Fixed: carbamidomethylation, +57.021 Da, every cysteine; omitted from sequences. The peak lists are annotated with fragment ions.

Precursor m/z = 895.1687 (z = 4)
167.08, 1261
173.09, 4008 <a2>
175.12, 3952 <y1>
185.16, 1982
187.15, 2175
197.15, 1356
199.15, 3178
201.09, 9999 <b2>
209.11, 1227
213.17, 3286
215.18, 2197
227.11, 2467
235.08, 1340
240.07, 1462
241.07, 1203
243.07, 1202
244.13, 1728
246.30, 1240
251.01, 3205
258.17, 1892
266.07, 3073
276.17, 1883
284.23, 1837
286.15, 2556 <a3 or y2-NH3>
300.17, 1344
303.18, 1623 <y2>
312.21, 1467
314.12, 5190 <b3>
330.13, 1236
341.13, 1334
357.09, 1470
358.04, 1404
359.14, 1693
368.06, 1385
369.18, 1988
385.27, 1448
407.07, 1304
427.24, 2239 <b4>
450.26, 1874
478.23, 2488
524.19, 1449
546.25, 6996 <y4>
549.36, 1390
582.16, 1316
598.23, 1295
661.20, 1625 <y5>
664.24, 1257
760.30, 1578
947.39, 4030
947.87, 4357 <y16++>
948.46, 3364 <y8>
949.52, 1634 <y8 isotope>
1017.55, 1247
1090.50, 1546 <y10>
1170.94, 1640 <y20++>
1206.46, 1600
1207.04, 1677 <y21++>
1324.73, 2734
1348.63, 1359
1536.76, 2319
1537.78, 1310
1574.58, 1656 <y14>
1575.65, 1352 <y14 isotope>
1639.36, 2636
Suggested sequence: AEIIVYPDAGHAFNADYRPSYHAASAEDGWQR
Assignment confidence: fairly confident
Close rivals: n/a
Mods: none
Formula: C160H225N45O50
Monoisotopic mass: 3576.6447 Da
Precursor mass error: +0.3 ppm
Protein: Putative carboxymethylenebutenolidase (ysgA, Q8X8L4)
Position in protein: 226-257
Measured neutral mass: 3576.646 Da
Order not fixed by the main ion series: A1-E2, V5-H11, F13-D16, Y17-R18, P19-H22, S25-E27, G29-W30

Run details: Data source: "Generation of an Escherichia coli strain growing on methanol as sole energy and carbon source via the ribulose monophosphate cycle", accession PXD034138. The sample comes from Escherichia coli. The sample: material: cells. Proteins were cut into peptides with trypsin. MS/MS acquired on Orbitrap Fusion Lumos. Fragment m/z values are accurate only to about 0.5.